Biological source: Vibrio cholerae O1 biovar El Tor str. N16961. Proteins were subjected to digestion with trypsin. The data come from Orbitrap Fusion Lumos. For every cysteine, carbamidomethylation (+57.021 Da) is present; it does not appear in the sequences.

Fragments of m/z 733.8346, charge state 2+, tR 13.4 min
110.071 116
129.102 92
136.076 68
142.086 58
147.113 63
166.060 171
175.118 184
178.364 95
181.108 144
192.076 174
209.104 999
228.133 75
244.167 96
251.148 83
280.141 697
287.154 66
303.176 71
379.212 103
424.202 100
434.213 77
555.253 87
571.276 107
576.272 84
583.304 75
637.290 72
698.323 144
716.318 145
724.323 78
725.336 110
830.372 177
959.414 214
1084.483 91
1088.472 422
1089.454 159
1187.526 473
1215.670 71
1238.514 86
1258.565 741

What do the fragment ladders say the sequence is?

The 2+ precursor ion, m/z 733.8346, has neutral mass 1465.655 Da.

From a start of water plus a proton (19.018), the y ions read from the C-terminal end:
y1 175.118: +156.100 = R
y2 303.176: +128.058 = Q
y3 434.213: +131.037 = M
y4 571.276: +137.063 = H
y6 830.372: +259.096 = a gap that may be C(+57.02) + V, or M + Q (this step gives no order)
y7 959.414: +129.042 = E
y8 1088.472: +129.058 = E
y9 1187.526: +99.054 = V
y10 1258.565: +71.039 = A
How far from the last y ion to MH+? 208.10 = a gap that may be A + H (this step gives no order)

Here is the b series, read from the N-terminus and starting from a proton (1.007):
b2 209.104: +208.097 = a gap that may be A + H (this step gives no order)
b3 280.141: +71.037 = A
b4 379.212: +99.071 = V
b6 637.290: +258.078 = tentatively E + E

What the steps support is {208.097}AVEE{259.096}HMQR; they leave the rest open.

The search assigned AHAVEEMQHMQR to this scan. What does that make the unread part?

AH accounts for the 208.097 gap (calc. 208.096).
MQ accounts for the 259.096 gap (calc. 259.099).
Its calculated mass is 1465.655 Da, and the precursor gives 1465.655.

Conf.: 0.99
Assigned peaks: b2 = 209.104, y10 = 1258.565, b3 = 280.141, y9 = 1187.526, y8 = 1088.472, y7 = 959.414, y1 = 175.118, y6 = 830.372, a2 = 181.108, y11++ = 698.323, imm H = 110.071, y4 = 571.276, b4 = 379.212, y3 = 434.213, b6 = 637.290, y2 = 303.176